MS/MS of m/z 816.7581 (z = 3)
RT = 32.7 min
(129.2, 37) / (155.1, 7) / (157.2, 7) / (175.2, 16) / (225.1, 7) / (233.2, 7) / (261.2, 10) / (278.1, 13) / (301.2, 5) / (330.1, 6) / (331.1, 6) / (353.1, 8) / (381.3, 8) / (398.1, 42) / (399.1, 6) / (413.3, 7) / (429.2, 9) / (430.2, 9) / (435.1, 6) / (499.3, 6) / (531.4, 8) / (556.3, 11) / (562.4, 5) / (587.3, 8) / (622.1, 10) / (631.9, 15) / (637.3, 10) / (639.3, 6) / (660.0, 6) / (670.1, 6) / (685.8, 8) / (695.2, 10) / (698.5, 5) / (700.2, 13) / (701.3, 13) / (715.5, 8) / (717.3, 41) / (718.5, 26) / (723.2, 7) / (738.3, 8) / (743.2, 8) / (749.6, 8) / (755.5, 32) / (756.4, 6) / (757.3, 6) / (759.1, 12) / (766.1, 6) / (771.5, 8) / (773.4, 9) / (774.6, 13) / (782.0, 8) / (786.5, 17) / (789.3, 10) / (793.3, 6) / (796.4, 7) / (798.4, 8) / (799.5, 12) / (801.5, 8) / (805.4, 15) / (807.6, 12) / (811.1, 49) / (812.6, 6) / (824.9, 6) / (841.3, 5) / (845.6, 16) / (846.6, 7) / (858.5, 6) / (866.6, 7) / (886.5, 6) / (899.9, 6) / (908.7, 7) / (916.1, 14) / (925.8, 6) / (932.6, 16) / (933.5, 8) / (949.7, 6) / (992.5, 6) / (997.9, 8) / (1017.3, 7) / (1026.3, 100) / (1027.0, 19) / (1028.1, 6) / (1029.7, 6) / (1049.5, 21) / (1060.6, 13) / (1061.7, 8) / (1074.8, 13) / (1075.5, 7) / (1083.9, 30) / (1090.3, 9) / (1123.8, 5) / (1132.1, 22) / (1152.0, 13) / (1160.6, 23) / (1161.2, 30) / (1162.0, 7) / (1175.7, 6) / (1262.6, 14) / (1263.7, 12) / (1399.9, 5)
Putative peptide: KGPN[+0.9840]GYGFNLHSDKSKPGQFIR
Conf.: 0.95
Modifications: deamidation on N4
Chemical formula: C110H166N32O32
Precursor mass error: +7.3 ppm
Explained intensity: 48%
Bond coverage: 13 of 21
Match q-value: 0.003
Observed mass: 2447.252 Da
Order not shown by the fragments: G5-Y6, G7-L10, P17-I21
Identified fragments:
- 1026.3: y18++
- 811.1: precursor-H2O+++
- 398.1: b4+
- 717.3: y6+
- 755.5: y20+++
- 1083.9: y19++
- 1160.6: y21++
- 1132.1: y20++
- 1049.5: b10+
- 932.6: y8+
- 845.6: y7+
- 175.2: y1+
- 631.9: y11++
- 916.1: y16++
- 1262.6: y11+
- 1074.8: y19-H2O++
- 1060.6: y9+
- 759.1: b14++
- 1263.7: y11+ isotope
- 637.3: b12++
- 695.2: b13++
- 685.8: b13-H2O++
- 1061.7: y9+ isotope
- 933.5: y8+ isotope
- 866.6: b16++
- 846.6: y7+ isotope
- 157.2: y1-H2O+
- 1175.7: y10+
- 399.1: b4+ isotope
- 1399.9: y12+

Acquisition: The origin of the sample is Sus scrofa domesticus. Extracellular vesicles isolated by differential ultracentrifugation and 0.22 µm filtration; lysed in 8 M urea, trypsin digested; nano-LC C18 75 min gradient on UltiMate 3000 coupled to Orbitrap Fusion Lumos, positive mode, data-dependent acquisition. Sample details: strain: Duroc; material: seminal plasma extracellular vesicles; method: nano-LC C18, Orbitrap Fusion Lumos, positive mode, data-dependent acquisition. Peptides were produced with trypsin as the protease. Fragmentation: HCD. Fragments were measured at unit resolution, so match them within 0.5 m/z.